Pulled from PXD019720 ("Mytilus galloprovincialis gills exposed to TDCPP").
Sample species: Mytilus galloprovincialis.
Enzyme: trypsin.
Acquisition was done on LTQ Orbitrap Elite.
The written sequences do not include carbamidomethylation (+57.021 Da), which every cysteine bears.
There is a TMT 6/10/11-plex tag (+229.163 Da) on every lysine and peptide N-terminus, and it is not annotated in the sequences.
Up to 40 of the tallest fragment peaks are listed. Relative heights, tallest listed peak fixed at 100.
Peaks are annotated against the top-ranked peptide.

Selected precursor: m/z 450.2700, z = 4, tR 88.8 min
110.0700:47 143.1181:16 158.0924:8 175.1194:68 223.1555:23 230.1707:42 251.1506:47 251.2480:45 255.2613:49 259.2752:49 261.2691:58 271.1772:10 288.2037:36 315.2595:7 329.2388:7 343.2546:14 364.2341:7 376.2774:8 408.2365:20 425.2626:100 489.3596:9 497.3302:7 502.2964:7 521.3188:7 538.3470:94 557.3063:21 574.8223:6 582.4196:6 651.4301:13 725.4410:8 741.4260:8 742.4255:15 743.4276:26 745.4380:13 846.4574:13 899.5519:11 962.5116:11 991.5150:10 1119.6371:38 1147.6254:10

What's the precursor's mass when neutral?
Neutral mass: 1797.051 Da; formula: (m/z − 1.00728) × 4.

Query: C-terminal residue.
Arginine, symbol R.

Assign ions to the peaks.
{"imm. H": 110.0700, "y1-NH3+": 158.0924, "y1+": 175.1194, "LH-CO internal": 223.1555, "intact tag": 230.1707, "LH internal": 251.1506, "y2-NH3+": 271.1772, "y2+": 288.2037, "b1+": 329.2388, "ILH internal": 364.2341, "y3-NH3+": 408.2365, "y3+": 425.2626, "b5++": 502.2964, "y4-NH3+": 521.3188, "y4+": 538.3470, "y5+": 651.4301}

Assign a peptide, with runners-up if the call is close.
* VKSDDGSILHLR 99%

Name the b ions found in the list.
b1 and b5.

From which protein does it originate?
Cystatin-A/B (MGAL_10B028728, A0A8B6BUQ4), residues 62 to 73.

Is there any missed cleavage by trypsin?
1 (after K2).

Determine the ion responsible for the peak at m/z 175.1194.
At m/z 175.1194: y1+, corresponding to the last residue (R), charge 1+.